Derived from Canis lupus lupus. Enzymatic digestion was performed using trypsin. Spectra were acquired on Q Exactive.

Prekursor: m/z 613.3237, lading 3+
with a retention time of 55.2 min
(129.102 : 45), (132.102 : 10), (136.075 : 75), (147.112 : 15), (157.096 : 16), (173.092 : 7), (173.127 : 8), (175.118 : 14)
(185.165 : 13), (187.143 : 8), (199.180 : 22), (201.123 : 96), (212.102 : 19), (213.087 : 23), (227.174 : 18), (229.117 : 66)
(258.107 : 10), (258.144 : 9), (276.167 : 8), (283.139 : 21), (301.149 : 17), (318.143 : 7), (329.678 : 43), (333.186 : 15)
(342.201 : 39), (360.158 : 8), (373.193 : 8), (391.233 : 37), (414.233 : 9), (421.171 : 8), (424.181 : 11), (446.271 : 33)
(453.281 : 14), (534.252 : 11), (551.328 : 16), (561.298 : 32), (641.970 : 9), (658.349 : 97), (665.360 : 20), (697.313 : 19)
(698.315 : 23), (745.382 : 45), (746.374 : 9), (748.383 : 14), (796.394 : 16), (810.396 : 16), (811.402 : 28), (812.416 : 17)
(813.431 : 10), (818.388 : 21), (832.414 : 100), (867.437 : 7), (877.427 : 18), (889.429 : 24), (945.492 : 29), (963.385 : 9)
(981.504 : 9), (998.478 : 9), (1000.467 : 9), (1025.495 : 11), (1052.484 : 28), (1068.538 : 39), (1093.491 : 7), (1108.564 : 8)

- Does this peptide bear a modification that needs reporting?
  The answer is no.

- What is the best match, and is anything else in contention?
  DLLLTSSYLSSPDITGR, 99%

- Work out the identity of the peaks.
  136.075 [imm. Y]; 175.118 [y1]; 199.180 [int LL-CO]; 201.123 [a2]; 213.087 [int PD]; 227.174 [int LL]; 229.117 [b2]; 329.678 [y6^2]; 333.186 [y3]; 342.201 [b3]; 373.193 [y7^2]; 446.271 [y4]; 561.298 [y5]; 658.349 [y6]; 745.382 [y7]; 832.414 [y8]; 945.492 [y9]; 1108.564 [y10]
Looks chimeric with: KIPNPDFFEDLEPFK [z=3] - 147.112 [y1]; 391.233 [y3]; 453.281 [b4]; 665.360 [b6]; 748.383 [y6]; 877.427 [y7]